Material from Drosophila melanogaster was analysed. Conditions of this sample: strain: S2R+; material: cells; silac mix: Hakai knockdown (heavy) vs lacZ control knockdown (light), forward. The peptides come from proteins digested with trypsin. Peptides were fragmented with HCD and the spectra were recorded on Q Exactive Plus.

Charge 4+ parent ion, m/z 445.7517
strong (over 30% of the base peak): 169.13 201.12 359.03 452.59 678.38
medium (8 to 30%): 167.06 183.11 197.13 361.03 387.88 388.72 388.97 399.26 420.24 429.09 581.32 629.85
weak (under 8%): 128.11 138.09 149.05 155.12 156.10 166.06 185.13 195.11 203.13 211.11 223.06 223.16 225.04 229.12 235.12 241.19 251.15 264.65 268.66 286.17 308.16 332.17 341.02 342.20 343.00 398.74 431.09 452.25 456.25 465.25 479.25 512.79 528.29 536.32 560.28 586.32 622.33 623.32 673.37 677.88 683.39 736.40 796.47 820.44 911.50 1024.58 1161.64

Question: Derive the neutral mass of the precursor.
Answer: Multiplying (m/z − 1.00728) by 4 gives a neutral mass of 1778.978 Da.

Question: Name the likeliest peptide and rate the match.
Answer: EVPVPPHIDIFHLTR(+10.01)
Assignment confidence: confident, 99%

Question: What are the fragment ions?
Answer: 169.13 int VP-CO | 185.13 y1+ | 195.11 int PP | 197.13 int VP | 201.12 a2+ | 211.11 b2-H2O+ | 223.16 int HI-CO | 229.12 b2+ | 235.12 int PH | 251.15 int HI | 268.66 y4++ | 286.17 y2+ | 308.16 b3-H2O+ | 332.17 int PPH | 342.20 y5++ | 387.88 y9+++ | 388.72 y13++++ | 388.97 y13++++ M+1 | 398.74 y6++ | 399.26 y3+ | 420.24 y10+++ | 452.59 y11+++ | 456.25 y7++ | 512.79 y8++ | 528.29 int PVPPH | 536.32 y4+ | 560.28 int PPHID | 581.32 y9++ | 629.85 y10++ | 673.37 int PPHIDI | 678.38 y11++ | 683.39 y5+ | 796.47 y6+ | 911.50 y7+ | 1024.58 y8+ | 1161.64 y9+